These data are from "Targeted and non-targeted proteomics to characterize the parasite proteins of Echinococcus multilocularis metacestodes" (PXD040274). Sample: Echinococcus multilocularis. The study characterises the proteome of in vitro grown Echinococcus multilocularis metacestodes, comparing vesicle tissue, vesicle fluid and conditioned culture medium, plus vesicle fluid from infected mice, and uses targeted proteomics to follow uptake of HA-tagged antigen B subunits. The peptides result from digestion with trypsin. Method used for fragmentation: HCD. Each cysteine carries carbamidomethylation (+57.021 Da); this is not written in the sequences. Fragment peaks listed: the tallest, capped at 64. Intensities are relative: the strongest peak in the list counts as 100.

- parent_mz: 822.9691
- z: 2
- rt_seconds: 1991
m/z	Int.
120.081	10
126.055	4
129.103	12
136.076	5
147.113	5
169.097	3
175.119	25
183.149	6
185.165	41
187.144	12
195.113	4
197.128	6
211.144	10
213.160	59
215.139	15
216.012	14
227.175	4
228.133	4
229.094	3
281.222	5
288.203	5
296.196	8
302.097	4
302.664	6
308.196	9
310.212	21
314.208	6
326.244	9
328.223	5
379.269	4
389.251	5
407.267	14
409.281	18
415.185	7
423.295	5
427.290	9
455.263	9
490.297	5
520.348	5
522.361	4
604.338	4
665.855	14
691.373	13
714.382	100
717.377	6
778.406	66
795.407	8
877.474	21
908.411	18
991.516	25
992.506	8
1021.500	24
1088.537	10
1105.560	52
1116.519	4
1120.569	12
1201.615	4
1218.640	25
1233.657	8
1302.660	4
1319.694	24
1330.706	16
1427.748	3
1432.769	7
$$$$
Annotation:
* 175.119 = y1
* 288.203 = y2
* 389.251 = y3
* 490.297 = y4
* 604.338 = y5
* 691.373 = y6
* 778.406 = y7
* 877.474 = y8
* 991.516 = y9
* 1105.560 = y10
* 1218.640 = y11
* 1319.694 = y12
* 1432.769 = y13
* 213.160 = b2
* 326.244 = b3
* 427.290 = b4
* 1088.537 = y10-NH3
* 1201.615 = y11-NH3
* 1302.660 = y12-NH3
* 409.281 = b4-H2O
* 522.361 = b5-H2O
* 185.165 = a2
* 187.144 = internal LT-CO
* 197.128 = internal LT-H2O
* 215.139 = internal LT
* 227.175 = internal LL
* 228.133 = internal LN
* 229.094 = internal NN
* 310.212 = internal LLT-H2O
* 328.223 = internal LLT
Rank 1: VLLTLNNVSSNTTIR
Estimated confidence: 99%
Lower-ranked matches: nothing close
Modifications: none; Molecular formula: C70H125N21O24; Error: +1.8 ppm; Share of listed intensity explained: 57%; Cleavages seen: 13 of 14; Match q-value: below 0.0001; Protein: Synaptic glycoprotein sc2 (EmuJ_001150000, A0A068YFZ0); Taxon: Echinococcus multilocularis; Precursor neutral mass: 1643.924 Da; Order taken from the database: V1-L2
Likely co-fragmented peptide: FAPPLVISEEEMKR, 2+, precursor 823.44. Ions: y7 908.411, y8 1021.500, y9 1120.569, y10 1233.657, y11 1330.706, y12 1427.748